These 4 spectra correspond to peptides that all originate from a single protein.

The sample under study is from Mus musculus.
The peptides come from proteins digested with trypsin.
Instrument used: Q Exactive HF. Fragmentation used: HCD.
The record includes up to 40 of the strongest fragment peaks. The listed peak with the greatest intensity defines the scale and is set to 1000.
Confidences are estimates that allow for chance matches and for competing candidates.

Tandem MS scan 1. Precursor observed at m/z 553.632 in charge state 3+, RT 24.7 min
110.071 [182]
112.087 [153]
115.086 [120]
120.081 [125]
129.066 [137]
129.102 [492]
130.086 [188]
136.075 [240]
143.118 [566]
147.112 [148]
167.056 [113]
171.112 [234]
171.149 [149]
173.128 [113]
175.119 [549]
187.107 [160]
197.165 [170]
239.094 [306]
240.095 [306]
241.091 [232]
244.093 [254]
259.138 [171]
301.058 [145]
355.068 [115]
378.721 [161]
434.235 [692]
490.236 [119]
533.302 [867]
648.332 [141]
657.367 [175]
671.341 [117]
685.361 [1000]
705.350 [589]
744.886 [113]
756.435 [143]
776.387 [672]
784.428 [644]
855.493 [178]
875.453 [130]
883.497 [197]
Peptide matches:
  GITRQEVVAGDVGTTR - 0.99
Fragment annotation: {"175.119": "y1", "434.235": "y4", "533.302": "y5", "648.332": "y6", "705.350": "y7", "776.387": "y8", "875.453": "y9", "744.886": "y14++", "171.112": "b2", "685.361": "b6", "784.428": "b7", "883.497": "b8", "259.138": "y2-NH3", "143.118": "a2", "657.367": "a6", "756.435": "a7", "129.066": "AG internal", "244.093": "AGD internal", "112.087": "R-NH3 immonium"}

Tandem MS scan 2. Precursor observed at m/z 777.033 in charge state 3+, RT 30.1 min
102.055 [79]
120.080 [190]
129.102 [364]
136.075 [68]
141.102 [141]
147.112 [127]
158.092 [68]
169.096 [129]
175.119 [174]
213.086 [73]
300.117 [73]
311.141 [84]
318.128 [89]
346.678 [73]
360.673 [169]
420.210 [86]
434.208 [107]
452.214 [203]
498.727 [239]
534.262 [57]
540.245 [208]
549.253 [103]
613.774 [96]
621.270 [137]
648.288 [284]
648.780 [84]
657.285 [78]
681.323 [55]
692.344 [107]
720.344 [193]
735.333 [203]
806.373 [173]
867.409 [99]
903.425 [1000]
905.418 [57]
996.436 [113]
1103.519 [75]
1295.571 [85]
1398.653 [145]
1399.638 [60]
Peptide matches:
  (pyro)-QTDRHVFETESLPASNQSSGR - 0.99
Fragment annotation: {"175.119": "y1", "534.262": "y5", "735.333": "y7", "806.373": "y8", "903.425": "y9", "452.214": "y9++", "213.086": "b2", "621.270": "b5", "311.141": "b5++", "720.344": "b6", "360.673": "b6++", "867.409": "b7", "434.208": "b7++", "996.436": "b8", "498.727": "b8++", "549.253": "b9++", "613.774": "b10++", "657.285": "b11++", "158.092": "y1-NH3", "540.245": "b9-H2O++", "1295.571": "b11-H2O", "648.288": "b11-H2O++", "648.780": "b11-NH3++", "300.117": "a3", "692.344": "a6", "141.102": "PA-CO internal", "169.096": "PA internal", "318.128": "TES internal", "102.055": "E immonium", "120.080": "F immonium"}

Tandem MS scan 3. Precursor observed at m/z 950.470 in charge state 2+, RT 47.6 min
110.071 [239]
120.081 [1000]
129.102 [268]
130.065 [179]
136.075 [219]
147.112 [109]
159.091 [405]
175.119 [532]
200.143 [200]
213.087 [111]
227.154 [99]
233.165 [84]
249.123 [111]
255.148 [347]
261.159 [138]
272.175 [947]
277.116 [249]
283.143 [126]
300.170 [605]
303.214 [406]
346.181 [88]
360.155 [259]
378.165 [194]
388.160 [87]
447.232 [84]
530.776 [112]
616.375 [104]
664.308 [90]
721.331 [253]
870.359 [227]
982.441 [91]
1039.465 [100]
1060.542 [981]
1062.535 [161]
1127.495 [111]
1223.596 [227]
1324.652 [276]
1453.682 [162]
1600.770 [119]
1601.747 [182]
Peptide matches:
  WLFETYPMSELAEKR - 0.99
Fragment annotation: {"175.119": "y1", "303.214": "y2", "616.375": "y5", "1060.542": "y9", "530.776": "y9++", "1223.596": "y10", "1324.652": "y11", "1453.682": "y12", "1600.770": "y13", "300.170": "b2", "447.232": "b3", "272.175": "a2", "233.165": "LF-CO internal", "249.123": "FE-CO internal", "261.159": "LF internal", "277.116": "FE internal", "360.155": "FET-H2O internal", "378.165": "FET internal", "120.081": "F immonium", "136.075": "Y immonium", "159.091": "W immonium"}

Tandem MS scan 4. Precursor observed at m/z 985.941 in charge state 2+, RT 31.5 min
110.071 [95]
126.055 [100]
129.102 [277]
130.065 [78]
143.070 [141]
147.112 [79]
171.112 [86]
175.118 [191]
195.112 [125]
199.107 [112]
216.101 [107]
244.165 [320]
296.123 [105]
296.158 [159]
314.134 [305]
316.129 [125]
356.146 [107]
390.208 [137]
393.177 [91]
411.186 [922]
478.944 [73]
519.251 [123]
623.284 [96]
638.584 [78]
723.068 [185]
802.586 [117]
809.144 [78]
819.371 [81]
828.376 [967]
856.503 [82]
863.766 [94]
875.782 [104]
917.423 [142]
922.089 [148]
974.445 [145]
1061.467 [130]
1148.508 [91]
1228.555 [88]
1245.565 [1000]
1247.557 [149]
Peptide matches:
  WEPPTDPSSGPATEESQR - 0.99
Fragment annotation: {"175.118": "y1", "390.208": "y3", "519.251": "y4", "917.423": "y8", "974.445": "y9", "1061.467": "y10", "1148.508": "y11", "1245.565": "y12", "623.284": "y12++", "828.376": "y16++", "316.129": "b2", "1228.555": "y12-NH3", "819.371": "y16-H2O++", "171.112": "PT-CO internal", "195.112": "PP internal", "199.107": "PT internal", "296.123": "PTD-H2O internal", "296.158": "PPT internal", "314.134": "PTD internal", "411.186": "PPTD internal"}

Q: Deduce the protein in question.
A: Xin actin-binding repeat-containing protein 1 (Xirp1, O70373).

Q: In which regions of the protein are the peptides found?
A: GITRQEVVAGDVGTTR (540-555), WLFETYPMSELAEKR (600-614), QTDRHVFETESLPASNQSSGR (661-681), WEPPTDPSSGPATEESQR (950-967).

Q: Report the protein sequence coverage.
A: 70 of the 1129 residues, or 6%.